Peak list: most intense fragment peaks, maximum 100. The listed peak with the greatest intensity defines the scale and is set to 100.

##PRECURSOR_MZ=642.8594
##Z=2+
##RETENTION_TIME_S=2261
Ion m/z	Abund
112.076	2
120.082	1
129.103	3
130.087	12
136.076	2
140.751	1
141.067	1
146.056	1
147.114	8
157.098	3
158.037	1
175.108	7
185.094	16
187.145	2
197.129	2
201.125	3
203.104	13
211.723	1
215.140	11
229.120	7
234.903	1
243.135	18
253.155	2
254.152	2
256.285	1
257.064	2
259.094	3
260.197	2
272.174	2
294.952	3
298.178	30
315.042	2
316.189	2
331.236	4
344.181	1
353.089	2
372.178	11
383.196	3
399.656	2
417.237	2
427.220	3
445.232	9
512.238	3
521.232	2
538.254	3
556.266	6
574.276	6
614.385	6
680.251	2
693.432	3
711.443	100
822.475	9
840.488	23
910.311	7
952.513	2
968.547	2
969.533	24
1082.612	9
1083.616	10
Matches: {"TTLEQ[Deamidated]PPSVALK": "99%"}
Modified residues: deamidation on Q5 | Elemental formula: C57H97N13O20 | Precursor error: +5.4 ppm | Share of listed intensity explained: 85% | Precursor neutral mass: 1283.704 Da | Stretches of unproven order: P7-V9
Annotation: y1 147.114; y2 260.197; y3 331.236; y6 614.385; y7 711.443; y8 840.488; y9 969.533; y10 1082.612; b2 203.104; b3 316.189; b4 445.232; b5 574.276; y1-H2O 129.103; y1-NH3 130.087; y7-H2O 693.432; y8-H2O 822.475; y9-NH3 952.513; b2-H2O 185.094; b3-H2O 298.178; b4-H2O 427.220; b5-H2O 556.266; a2 175.108; a4 417.237; int(TL-CO) 187.145; int(TL-H2O) 197.129; int(TL) 215.140; int(LE) 243.135; int(EQ[Deamidated]) 259.094; int(TLE) 344.181; int(LEQ[Deamidated]) 372.178; y10 13C 1083.616

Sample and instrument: The sample was prepared from Homo sapiens. The protease used was trypsin. Fragmentation by HCD.